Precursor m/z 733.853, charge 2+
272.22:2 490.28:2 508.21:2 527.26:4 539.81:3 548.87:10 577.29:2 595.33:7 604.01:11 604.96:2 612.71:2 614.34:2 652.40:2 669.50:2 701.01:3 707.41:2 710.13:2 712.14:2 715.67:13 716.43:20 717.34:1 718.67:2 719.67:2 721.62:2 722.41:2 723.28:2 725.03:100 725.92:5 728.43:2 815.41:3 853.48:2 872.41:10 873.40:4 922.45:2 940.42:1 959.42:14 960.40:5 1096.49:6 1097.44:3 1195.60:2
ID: EIQHSGSNSPASPR
Assignment confidence: 0.99
PTMs: none | Calculated mass: 1465.6910 Da | Organism: Magallana gigas | Order not shown by the fragments: I2-Q3, S7-N8, P10-R14
Identified fragments: 527.26 is y5 | 614.34 is y6 | 815.41 is y8 | 872.41 is y9 | 959.42 is y10 | 1096.49 is y11 | 548.87 is y11²⁺ | 669.50 is y13²⁺ | 508.21 is b4 | 595.33 is b5 | 940.42 is b9 | 539.81 is y11-H2O²⁺ | 604.01 is y12-H2O²⁺ | 577.29 is b5-H2O | 725.03 is parent-H2O²⁺ | 873.40 is y9+i | 960.40 is y10+i | 1097.44 is y11+i

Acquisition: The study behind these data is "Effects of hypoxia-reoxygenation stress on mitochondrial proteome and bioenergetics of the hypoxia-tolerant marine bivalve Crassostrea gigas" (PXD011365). The specimen is from Magallana gigas. Conditions of this sample: material: gill mitochondria; extract: phosphoprotein-enriched mitochondrial proteins. The proteins were cleaved with trypsin. Low-resolution MS/MS; allow 0.5 m/z on fragment masses.